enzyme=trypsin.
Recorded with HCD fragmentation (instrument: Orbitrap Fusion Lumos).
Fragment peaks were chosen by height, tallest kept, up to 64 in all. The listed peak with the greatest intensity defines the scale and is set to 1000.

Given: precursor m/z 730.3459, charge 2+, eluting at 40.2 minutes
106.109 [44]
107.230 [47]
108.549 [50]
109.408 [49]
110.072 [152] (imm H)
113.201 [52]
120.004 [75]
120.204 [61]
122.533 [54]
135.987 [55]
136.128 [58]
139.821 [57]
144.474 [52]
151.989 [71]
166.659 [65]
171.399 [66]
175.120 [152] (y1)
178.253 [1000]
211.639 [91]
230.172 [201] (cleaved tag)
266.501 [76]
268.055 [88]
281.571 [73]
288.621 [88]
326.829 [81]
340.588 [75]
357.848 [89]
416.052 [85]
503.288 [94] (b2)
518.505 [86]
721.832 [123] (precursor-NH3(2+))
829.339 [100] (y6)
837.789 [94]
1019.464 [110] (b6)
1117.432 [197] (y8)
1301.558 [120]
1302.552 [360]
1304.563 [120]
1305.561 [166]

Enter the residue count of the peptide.
Residues: 9.

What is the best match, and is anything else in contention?
[TMT6plex]-LC[Carbamidomethyl]QNNC[Carbamidomethyl]HER
Assignment confidence: confident

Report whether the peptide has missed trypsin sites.
No, none.

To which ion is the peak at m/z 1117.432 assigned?
The peak at m/z 1117.432 is the ion y8, which here means the last 8 residues (CQNNCHER), charge 1+.